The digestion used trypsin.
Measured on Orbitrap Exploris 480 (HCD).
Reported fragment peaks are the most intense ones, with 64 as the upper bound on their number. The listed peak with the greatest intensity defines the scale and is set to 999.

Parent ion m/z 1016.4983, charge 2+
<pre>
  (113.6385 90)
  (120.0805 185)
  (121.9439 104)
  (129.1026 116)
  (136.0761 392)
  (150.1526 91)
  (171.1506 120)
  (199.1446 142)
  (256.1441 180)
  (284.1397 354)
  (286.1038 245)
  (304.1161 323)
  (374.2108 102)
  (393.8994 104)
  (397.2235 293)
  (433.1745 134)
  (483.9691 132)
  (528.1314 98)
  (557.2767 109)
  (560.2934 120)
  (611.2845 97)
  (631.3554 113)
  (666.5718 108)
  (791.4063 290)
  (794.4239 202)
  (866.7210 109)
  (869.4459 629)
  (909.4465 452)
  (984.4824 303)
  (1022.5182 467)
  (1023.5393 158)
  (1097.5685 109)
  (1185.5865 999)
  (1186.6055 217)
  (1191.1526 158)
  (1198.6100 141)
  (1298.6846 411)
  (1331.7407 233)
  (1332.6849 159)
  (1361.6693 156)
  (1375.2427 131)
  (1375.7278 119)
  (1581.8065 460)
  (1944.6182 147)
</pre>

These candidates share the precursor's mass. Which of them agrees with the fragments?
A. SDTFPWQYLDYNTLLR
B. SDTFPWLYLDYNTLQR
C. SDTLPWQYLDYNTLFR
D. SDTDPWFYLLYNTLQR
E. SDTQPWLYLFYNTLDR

SDTFPWLYLDYNTLQR, listed as B. Counting the matched b and y ions gives 4 for A, 9 for B, 1 for C, 3 for D and 1 for E.

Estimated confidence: secure
Peak annotations: {"120.0805": "immonium F", "136.0761": "immonium Y", "256.1441": "int(PW-CO)", "284.1397": "int(PW)", "286.1038": "b3-H2O", "304.1161": "b3", "397.2235": "int(PWL)", "433.1745": "b4-H2O", "560.2934": "int(PWLY)", "631.3554": "y5", "791.4063": "y12 2+", "794.4239": "y6", "909.4465": "y7", "1022.5182": "y8", "1185.5865": "y9", "1298.6846": "y10", "1581.8065": "y12"}